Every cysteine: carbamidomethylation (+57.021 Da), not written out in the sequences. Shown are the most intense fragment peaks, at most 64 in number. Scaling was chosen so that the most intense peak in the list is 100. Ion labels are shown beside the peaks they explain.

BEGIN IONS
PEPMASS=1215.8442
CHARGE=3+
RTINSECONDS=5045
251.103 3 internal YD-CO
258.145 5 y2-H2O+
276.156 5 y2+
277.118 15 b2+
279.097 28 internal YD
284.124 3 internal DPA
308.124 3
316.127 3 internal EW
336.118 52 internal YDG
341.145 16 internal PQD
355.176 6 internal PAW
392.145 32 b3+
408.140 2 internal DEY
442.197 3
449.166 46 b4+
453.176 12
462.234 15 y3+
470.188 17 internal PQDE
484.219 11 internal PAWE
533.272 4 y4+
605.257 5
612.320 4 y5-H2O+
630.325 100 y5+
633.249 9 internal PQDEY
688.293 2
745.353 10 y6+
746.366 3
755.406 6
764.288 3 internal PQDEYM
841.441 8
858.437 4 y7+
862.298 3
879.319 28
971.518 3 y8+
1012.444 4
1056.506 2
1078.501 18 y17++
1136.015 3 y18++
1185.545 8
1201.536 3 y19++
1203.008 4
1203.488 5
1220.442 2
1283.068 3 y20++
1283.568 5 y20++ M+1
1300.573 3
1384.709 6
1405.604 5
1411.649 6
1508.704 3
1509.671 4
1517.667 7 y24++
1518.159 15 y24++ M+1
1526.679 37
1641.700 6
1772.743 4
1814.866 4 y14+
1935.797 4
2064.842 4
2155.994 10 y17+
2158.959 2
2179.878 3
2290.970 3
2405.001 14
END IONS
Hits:
  [+42.0106]-AYDGYPQDEYMDPEDEWDREQLLDPAWEK	0.99
Mods: acetylation on the N-terminus | Monoisotopic mass: 3644.5202 Da | Error: -2.6 ppm | Taxon: Dreissena polymorpha | Order taken from the database: A1-Y2, P6-E9, P13-D15, E16-Q21, E28-K29

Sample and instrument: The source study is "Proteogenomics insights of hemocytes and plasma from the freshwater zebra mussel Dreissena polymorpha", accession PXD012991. Species: Dreissena polymorpha. Protein cleavage by trypsin. Source instrument: Q Exactive.